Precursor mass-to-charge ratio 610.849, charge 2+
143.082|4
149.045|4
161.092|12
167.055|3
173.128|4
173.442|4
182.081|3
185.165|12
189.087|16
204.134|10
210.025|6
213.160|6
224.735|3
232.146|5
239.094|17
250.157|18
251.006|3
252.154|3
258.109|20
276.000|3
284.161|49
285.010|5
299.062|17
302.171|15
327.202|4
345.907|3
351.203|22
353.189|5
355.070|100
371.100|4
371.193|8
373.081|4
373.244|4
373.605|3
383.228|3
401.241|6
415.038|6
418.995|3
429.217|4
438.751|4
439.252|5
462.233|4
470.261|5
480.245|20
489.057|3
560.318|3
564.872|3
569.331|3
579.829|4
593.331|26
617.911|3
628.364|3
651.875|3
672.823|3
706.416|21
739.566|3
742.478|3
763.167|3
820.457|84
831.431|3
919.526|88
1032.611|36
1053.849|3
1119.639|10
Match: TSIVNLIEFGK
Conf.: possible, 50%
Lower-ranked matches: TSIVNLLEFGK (possible, 50%)
The I/L forms fit the peaks equally well.
Peak labels under the best match: 161.092 = a2 | 185.165 = internal IV-CO | 189.087 = b2 | 204.134 = y2 | 213.160 = internal IV | 284.161 = b3-H2O | 302.171 = b3 | 327.202 = internal IVN | 351.203 = y3 | 373.244 = a4 | 383.228 = b4-H2O | 401.241 = b4 | 462.233 = y4-H2O | 470.261 = internal NLIE | 480.245 = y4 | 593.331 = y5 | 628.364 = b6 | 706.416 = y6 | 820.457 = y7 | 919.526 = y8 | 1032.611 = y9 | 1119.639 = y10

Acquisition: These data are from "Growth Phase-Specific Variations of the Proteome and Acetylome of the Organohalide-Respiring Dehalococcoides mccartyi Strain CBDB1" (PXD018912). The sample material stems from Dehalococcoides mccartyi CBDB1. The sample: strain: CBDB1; material: cells; medium: carbonate-buffered synthetic medium with acetate, hydrogen and 1,2,3-trichlorobenzene. Digestion of the proteins employed trypsin.